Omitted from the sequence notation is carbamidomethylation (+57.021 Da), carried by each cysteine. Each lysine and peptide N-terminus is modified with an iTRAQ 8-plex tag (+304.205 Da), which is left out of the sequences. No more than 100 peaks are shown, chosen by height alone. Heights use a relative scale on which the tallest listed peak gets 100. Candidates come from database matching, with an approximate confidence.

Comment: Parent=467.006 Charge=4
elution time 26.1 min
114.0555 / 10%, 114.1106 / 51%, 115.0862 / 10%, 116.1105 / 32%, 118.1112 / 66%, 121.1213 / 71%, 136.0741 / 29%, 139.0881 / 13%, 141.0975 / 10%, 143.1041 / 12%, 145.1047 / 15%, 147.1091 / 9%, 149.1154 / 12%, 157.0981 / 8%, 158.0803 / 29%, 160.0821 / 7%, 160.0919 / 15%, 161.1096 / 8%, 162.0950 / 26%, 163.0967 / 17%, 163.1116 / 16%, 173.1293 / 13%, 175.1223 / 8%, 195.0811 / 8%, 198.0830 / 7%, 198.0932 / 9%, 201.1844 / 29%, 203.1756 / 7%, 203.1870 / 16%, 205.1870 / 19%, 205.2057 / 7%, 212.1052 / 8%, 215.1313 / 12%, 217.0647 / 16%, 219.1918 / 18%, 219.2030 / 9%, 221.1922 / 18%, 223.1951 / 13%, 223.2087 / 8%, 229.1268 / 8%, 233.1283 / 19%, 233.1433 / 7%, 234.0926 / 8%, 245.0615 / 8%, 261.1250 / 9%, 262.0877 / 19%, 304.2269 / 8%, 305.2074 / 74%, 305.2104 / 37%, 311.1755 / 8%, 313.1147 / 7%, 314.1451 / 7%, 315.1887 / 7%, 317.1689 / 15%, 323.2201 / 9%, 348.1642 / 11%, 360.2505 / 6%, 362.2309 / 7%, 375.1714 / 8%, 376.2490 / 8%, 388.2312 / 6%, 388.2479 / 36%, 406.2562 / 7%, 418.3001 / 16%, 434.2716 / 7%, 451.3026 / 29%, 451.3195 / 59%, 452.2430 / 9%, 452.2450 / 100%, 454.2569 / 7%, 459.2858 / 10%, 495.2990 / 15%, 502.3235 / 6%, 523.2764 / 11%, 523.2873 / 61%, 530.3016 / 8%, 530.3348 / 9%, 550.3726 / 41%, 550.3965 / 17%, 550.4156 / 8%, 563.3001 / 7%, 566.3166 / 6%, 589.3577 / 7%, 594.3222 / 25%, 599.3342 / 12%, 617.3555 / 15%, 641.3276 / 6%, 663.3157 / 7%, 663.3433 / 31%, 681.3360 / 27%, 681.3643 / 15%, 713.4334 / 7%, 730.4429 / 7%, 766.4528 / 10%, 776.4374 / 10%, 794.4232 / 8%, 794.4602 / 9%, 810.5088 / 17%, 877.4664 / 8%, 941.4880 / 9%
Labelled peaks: {"114.1106": "tag reporter", "116.1105": "tag reporter", "118.1112": "tag reporter", "121.1213": "tag reporter", "136.0741": "immonium Y", "375.1714": "int. IM[Oxidation]N", "451.3195": "y1", "452.2450": "b1", "454.2569": "y5-NH3++", "459.2858": "b2-CH4SO", "495.2990": "a2", "523.2873": "b2", "550.3965": "y2", "566.3166": "a3", "594.3222": "b3", "617.3555": "b4-CH4SO", "663.3433": "b4-H2O", "681.3643": "b4", "730.4429": "b5-CH4SO", "776.4374": "b5-H2O", "794.4232": "b5", "810.5088": "y4", "941.4880": "b6"}
Possible identities: {"M[Oxidation]AASIM[Oxidation]NPYVK": 0.99}
Modifications: oxidation on M1 and oxidation on M6; Calculated mass: 1864.0048 Da; Matched intensity: 39%; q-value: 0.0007; Species: Felis catus

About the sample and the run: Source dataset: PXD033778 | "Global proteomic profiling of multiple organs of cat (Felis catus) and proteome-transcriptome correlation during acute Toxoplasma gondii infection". Sample origin: Felis catus. Recorded for this sample: time: 7 days post-infection. Protein digestion was performed with trypsin. The mass spectrometer was TripleTOF 5600.